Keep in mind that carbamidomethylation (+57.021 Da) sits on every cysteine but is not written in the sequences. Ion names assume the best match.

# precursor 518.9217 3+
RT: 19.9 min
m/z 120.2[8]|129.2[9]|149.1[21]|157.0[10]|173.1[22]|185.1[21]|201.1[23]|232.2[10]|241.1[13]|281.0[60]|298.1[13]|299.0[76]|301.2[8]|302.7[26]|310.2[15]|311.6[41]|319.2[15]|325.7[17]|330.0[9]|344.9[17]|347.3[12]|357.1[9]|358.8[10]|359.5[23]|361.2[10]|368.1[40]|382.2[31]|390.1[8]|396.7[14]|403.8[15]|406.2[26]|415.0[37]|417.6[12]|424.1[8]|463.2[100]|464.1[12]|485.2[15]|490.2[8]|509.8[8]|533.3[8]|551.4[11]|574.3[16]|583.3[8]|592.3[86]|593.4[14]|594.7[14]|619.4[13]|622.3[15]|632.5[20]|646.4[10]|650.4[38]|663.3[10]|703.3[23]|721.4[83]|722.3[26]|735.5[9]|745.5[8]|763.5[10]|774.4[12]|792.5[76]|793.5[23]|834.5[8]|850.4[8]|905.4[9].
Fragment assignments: y2 +GR = 232.2 | y3 +S = 319.2 | y4 +S = 406.2 | y5 +G = 463.2 | y6 +E = 592.3 | y7 +E = 721.4 | y7^2 = 361.2 | y8 +A = 792.5 | y8^2 = 396.7 | y9 +I = 905.4 | b5 = 551.4 | b6 +V = 650.4 | b6^2 = 325.7 | b7 +I = 763.5 | b7^2 = 382.2 | b8 +A = 834.5 | y3-H2O = 301.2 | y6-H2O = 574.3 | b5-H2O = 533.3 | b7-H2O = 745.5 | a6 or y13-H2O^2 = 622.3 | y5 isotope = 464.1 | y6 isotope = 593.4 | y7 isotope = 722.3 | y8 isotope = 793.5
Leading candidate: [+27.9949]-HKAGEVIAEEGSSGR
Probability correct: 45%
Other contenders: HK[+27.9949]AGEVIAEEGSSGR - 10%; anything else - 45%
These differ only in where the modification sits.

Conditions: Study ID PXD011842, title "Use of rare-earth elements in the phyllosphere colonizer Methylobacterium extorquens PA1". Sample: Methylorubrum extorquens PA1. Recorded for this sample: strain: PA1; material: bacterial cells. Peptides were generated by digestion with trypsin. The instrument was Orbitrap Fusion, and the fragmentation method was HCD. Low-resolution MS/MS; allow 0.5 m/z on fragment masses.